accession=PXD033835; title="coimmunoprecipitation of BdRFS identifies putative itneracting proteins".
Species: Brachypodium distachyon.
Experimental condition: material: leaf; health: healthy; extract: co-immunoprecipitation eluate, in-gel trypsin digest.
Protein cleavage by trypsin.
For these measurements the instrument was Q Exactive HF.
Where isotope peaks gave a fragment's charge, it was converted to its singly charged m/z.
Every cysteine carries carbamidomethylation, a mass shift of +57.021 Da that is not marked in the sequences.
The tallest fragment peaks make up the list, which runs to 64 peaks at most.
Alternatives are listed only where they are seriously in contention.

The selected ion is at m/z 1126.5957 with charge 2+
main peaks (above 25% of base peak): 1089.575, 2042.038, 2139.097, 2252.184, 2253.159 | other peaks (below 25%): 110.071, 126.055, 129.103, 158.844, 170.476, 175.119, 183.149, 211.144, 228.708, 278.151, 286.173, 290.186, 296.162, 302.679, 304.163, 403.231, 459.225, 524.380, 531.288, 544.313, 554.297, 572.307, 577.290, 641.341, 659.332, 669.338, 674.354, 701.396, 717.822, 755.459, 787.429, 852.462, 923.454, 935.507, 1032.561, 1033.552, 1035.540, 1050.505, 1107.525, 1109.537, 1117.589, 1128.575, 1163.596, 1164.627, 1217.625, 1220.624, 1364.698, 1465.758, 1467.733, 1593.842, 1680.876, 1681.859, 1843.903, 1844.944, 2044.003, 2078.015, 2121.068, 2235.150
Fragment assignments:
175.119: y1 +R
304.163: y2 +E
403.231: y3 +V
531.288: y4 +Q
701.396: y6 +GI
935.507: y8 +PH
1032.561: y9 +P
1089.575: y10 +G
1217.625: y11 +Q
1364.698: y12 +F
1465.758: y13 +T
1593.842: y14 +K
1680.876: y15 +S
2042.038: y18 +PTY
2139.097: y19 +P
211.144: b2 +IP
572.307: b5 +PTY
659.332: b6 +S
787.429: b7 +K
1035.540: b9 +TF
1163.596: b10 +Q
1220.624: b11 +G
674.354: y12-NH3++
2121.068: y19-H2O
290.186: b3-H2O
554.297: b5-H2O
641.341: b6-H2O
852.462: b16-H2O++
183.149: a2
544.313: a5
1117.589: precursor-H2O++
2252.184: precursor
278.151: internal PPT-H2O
296.162: internal PPT
459.225: internal PPTY
110.071: immonium H
Call: IPPTYSKTFQGPPHGIQVER
Reliability: firm
Chemical formula: C103H158N28O29
Measured neutral mass: 2251.177 Da
Stretches of unproven order: P3-Y5, P13-H14, G15-I16